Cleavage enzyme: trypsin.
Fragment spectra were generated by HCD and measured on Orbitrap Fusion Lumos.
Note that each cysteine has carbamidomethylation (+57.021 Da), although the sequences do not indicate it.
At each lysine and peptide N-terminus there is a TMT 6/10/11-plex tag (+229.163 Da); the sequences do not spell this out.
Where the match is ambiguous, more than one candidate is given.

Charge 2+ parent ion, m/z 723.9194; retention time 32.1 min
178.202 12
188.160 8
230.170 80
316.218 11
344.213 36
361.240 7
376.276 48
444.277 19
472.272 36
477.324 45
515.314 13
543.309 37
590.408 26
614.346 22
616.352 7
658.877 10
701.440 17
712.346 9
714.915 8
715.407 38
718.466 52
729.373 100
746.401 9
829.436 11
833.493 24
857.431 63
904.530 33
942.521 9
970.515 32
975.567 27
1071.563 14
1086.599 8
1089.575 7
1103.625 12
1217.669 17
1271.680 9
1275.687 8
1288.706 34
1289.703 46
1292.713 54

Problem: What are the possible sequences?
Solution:
* NQAADQITK (very high)

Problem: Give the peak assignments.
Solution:
729.373	b5
230.170	whole tag
857.431	b6
718.466	y4
376.276	y1
477.324	y2
715.407	precursor-NH3^2+
543.309	b3
472.272	b2
344.213	b1
904.530	y6
970.515	b7
975.567	y7
590.408	y3
833.493	y5
614.346	b4
444.277	a2
701.440	y4-NH3
1071.563	b8
515.314	a3
1103.625	y8
829.436	a6
316.218	a1
942.521	a7
712.346	b5-NH3
1086.599	y8-NH3
714.915	precursor-H2O^2+